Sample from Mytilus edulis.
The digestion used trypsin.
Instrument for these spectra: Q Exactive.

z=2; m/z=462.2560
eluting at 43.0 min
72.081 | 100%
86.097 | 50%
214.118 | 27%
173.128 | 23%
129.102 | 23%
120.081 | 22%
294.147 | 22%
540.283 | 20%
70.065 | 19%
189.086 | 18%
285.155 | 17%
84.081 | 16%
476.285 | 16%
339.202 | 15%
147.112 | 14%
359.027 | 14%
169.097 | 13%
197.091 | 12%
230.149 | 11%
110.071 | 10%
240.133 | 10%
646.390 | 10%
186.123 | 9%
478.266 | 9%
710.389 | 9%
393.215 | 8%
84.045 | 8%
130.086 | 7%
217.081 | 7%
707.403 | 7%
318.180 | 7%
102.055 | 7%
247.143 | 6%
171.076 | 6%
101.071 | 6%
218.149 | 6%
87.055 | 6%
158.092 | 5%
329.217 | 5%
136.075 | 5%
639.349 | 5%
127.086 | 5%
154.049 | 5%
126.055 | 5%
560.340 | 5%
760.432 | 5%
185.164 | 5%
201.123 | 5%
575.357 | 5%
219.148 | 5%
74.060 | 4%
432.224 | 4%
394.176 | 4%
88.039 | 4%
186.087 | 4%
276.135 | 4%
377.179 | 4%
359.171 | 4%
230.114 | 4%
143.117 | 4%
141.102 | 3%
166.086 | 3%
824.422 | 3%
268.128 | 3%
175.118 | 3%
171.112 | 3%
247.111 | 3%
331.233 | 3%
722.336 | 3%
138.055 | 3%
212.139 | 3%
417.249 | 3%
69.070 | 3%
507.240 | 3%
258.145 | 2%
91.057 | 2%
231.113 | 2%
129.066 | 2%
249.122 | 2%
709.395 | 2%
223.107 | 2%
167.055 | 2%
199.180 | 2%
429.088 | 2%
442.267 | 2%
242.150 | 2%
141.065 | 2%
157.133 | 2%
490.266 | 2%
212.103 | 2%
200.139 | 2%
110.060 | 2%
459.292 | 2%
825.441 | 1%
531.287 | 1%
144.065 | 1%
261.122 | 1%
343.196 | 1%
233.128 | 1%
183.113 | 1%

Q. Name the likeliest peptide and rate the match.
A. VNAVFVM(ox)K (confident)

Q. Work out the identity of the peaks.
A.
72.08: V immonium
214.12: b(2)
129.10: y(1)-H2O
120.08: F immonium
294.15: y(2)
540.28: y(4)
285.16: b(3)
84.08: K-NH3 immonium
476.29: y(4)-CH4SO
147.11: y(1)
197.09: b(2)-NH3
230.15: y(2)-CH4SO
646.39: y(6)-CH4SO
186.12: a(2)
710.39: y(6)
393.22: y(3)
130.09: y(1)-NH3
318.18: internal AVF
87.06: N immonium
329.22: y(3)-CH4SO
639.35: y(5)
760.43: y(7)-CH4SO
575.36: y(5)-CH4SO
432.22: internal NAVF
394.18: internal FVM(ox)
276.14: y(2)-H2O
268.13: b(3)-NH3
417.25: internal AVFV
531.29: b(5)

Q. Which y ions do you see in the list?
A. y1, y2, y3, y4, y5 and y6.

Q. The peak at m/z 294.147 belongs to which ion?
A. At m/z 294.147: y(2), corresponding to the last 2 residues (MK), charge 1+.